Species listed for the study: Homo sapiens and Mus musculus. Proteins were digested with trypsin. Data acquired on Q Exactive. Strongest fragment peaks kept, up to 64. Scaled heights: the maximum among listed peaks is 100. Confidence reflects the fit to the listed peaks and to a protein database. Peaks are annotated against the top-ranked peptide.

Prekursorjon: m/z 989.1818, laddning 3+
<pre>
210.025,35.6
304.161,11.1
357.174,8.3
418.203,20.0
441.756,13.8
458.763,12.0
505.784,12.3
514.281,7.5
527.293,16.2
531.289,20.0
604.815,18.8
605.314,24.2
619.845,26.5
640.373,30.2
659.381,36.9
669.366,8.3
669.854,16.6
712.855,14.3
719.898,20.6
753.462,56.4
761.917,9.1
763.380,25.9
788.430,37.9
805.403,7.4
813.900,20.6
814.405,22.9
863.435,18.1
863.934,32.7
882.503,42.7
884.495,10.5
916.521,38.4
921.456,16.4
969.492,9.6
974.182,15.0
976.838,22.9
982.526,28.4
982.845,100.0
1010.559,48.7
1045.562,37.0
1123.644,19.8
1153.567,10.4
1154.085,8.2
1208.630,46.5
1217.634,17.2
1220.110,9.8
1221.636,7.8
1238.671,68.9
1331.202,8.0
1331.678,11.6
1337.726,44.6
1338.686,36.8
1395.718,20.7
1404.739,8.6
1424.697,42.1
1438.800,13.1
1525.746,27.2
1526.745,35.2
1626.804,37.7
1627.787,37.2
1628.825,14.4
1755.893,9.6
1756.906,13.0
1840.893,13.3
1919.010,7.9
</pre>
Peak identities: 304.161 y2 +ER; 418.203 y3 +N; 531.289 y4 +L; 659.381 y5 +K; 788.430 y6 +E; 916.521 y7 +K; 458.763 y7++; 1045.562 y8 +E; 1208.630 y9 +Y; 604.815 y9++; 1424.697 y11 +SE; 712.855 y11++; 1525.746 y12 +T; 763.380 y12++; 1626.804 y13 +T; 813.900 y13++; 1220.110 y20++; 527.293 b4; 640.373 b5 +I; 1331.678 b22++; 514.281 y8-H2O++; 605.314 b10-NH3++; 357.174 QLD internal; 814.405 y13++ iso1; 1526.745 y12 iso1
Best match: RIQEITEQLDITTSEYEKEKLNER (prob. 0.90)
Theoretical neutral mass: 2964.5040 Da | Error: +6.6 ppm | Backbone bonds with an ion: 13 of 23 | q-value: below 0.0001 | Protein match: 60 kDa heat shock protein, mitochondrial (Hspd1, P63038) | Neutral mass: 2964.524 Da